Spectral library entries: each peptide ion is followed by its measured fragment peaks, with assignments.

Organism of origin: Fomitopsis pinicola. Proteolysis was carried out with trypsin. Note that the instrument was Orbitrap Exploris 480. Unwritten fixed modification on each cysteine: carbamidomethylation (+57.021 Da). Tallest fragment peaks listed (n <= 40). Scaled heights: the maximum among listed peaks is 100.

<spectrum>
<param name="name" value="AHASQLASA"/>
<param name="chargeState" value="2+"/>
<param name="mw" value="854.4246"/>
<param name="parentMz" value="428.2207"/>
<MZ>129.10 131.08 136.08 147.11 149.04 159.08 166.06 167.06 175.12 177.09 181.11 192.08 208.95 209.10 225.04 226.53 226.56 230.11 234.12 244.17 248.12 273.15 280.14 284.16 287.13 290.66 341.02 343.00 359.03 367.17 383.70 384.20 477.22 495.23 580.32 590.31 591.30 608.32 651.36 679.36</MZ>
<h>9 4 5 2 15 12 2 16 4 34 3 3 4 15 4 2 8 5 2 2 3 2 7 2 2 3 26 3 100 3 2 4 7 20 5 3 3 16 3 3</h>
<ann>"" "" "" "" "" "y2-H2O" "" "" "" "y2" "a2" "" "" "b2" "" "" "" "y3-H2O" "" "" "" "" "b3" "" "internal ASQ" "" "" "" "" "b4" "b8(2+)" "" "b5-H2O" "b5" "a6" "b6-H2O" "" "b6" "a7" "b7"</ann>
</spectrum>
Est. probability: 99%

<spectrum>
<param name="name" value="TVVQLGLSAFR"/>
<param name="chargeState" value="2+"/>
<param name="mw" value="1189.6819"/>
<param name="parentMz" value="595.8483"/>
<MZ>120.08 129.10 136.08 147.11 173.13 174.76 175.12 201.12 211.11 220.83 226.55 228.13 229.12 235.11 239.10 263.10 287.01 299.06 300.19 301.06 355.07 356.07 357.07 393.23 437.25 480.25 593.34 650.36 763.44 874.48 875.46 891.51 990.57 1000.76</MZ>
<h>11 7 7 8 71 5 11 68 6 5 100 20 6 16 6 7 9 7 7 8 14 9 20 7 8 13 6 49 56 13 7 45 44 6</h>
<ann>"imm(F)" "" "" "" "a2" "" "y1" "b2" "" "" "" "internal VQ" "" "" "" "" "" "" "b3" "" "" "" "" "y3" "y8-H2O(2+)" "y4" "y5" "y6" "y7" "y8-NH3" "" "y8" "y9" ""</ann>
</spectrum>
Est. probability: 99%

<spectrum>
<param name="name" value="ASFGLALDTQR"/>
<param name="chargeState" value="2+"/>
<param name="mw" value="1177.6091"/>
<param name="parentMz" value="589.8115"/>
<MZ>120.08 131.08 143.12 158.09 159.08 171.11 175.12 177.10 185.13 205.10 207.11 226.55 227.14 235.11 242.15 286.15 288.13 290.11 292.13 311.17 318.18 345.16 356.20 363.17 377.22 387.20 404.23 431.23 448.25 458.24 476.25 519.25 632.34 685.37 686.35 703.37 816.46 873.48 1020.55 1107.58</MZ>
<h>100 10 5 3 12 5 13 3 4 14 11 15 4 5 5 3 11 4 12 3 9 4 3 12 3 7 33 4 7 6 3 27 53 3 3 100 28 78 16 3</h>
<ann>"imm(F)" "a2" "internal GL-CO" "y1-NH3" "b2" "internal GL" "y1" "internal FG-CO" "internal LA" "internal FG" "internal SF-CO" "" "" "internal SF" "internal GLA" "y2-NH3" "b3-H2O" "" "internal SFG" "" "internal FGL" "b4-H2O" "" "b4" "" "y3-NH3" "y3" "" "a5" "b5-H2O" "b5" "y4" "y5" "" "y6-NH3" "y6" "y7" "y8" "y9" "y10"</ann>
</spectrum>
Est. probability: 99%

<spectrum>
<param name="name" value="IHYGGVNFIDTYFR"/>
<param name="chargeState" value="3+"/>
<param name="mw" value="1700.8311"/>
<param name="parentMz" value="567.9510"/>
<MZ>120.08 129.10 136.08 147.11 158.09 159.09 166.06 175.12 199.18 219.94 226.53 226.56 228.13 233.16 234.12 251.15 256.55 300.17 305.16 307.90 322.19 377.18 414.21 477.31 485.26 528.26 586.30 627.32 628.31 660.36 683.31 701.33 738.35 741.37 814.41 860.43 861.43 872.43 888.44 1248.12</MZ>
<h>100 10 13 5 5 5 4 19 7 4 23 48 4 6 7 17 4 6 8 5 9 4 10 4 9 11 36 18 3 5 8 83 5 45 22 5 5 4 20 4</h>
<ann>"imm(F)" "" "imm(Y)" "" "y1-NH3" "" "" "y1" "" "" "" "" "" "" "" "b2" "" "" "y2-NH3" "" "y2" "internal YGGV" "b3" "" "y3" "b5" "y4" "b6" "" "" "y5-H2O" "y5" "" "b7" "y6" "" "" "" "b8" ""</ann>
</spectrum>
Est. probability: 99%